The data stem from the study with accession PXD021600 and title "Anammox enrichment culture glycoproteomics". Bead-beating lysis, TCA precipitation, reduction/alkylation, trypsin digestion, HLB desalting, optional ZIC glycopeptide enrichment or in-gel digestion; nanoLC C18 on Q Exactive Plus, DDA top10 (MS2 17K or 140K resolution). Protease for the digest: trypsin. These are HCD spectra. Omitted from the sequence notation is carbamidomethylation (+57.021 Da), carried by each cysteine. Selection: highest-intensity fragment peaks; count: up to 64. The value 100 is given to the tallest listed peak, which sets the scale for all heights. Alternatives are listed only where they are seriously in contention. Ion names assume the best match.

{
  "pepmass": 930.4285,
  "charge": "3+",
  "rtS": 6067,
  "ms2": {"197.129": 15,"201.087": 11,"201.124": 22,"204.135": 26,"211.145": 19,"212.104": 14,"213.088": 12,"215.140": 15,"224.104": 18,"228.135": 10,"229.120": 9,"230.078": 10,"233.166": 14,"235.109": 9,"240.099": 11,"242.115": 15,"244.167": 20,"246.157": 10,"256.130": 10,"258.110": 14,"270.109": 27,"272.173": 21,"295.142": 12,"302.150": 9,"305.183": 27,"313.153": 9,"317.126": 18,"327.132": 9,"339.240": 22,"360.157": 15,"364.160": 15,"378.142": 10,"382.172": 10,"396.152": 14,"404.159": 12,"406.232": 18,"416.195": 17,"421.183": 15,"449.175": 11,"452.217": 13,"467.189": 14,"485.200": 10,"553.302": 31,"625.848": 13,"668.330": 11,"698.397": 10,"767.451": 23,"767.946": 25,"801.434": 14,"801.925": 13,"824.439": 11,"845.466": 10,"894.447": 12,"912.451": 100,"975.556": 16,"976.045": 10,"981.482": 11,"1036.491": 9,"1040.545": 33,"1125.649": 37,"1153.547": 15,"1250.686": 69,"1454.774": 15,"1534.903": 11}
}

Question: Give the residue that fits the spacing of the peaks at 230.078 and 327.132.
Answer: The separation is 97.054, consistent with proline (P) at residue mass 97.053.

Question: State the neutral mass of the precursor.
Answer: Taking the proton mass 1.00728 off the m/z and then multiplying by 3 gives 2788.264 Da.

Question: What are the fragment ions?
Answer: 204.135: y2, 224.104: int. GPS-H2O, 230.078: b3, 242.115: int. GPS, 256.130: int. PSA, 270.109: int. DGP, 302.150: int. GFP, 305.183: y3, 313.153: int. GPSA, 327.132: b4, 339.240: int. PIK, 360.157: int. PFD, 396.152: b5-H2O, 406.232: y4, 467.189: b6-H2O, 485.200: b6, 553.302: y5, 625.848: y11++, 668.330: y6, 801.434: y14++, 894.447: y8-H2O, 912.451: y8, 1036.491: y18-NH3++, 1040.545: y9, 1250.686: y11, 1454.774: y13

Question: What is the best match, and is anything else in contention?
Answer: GDGPSASEQEDDFGFPIKPFDFTTGK [0.99]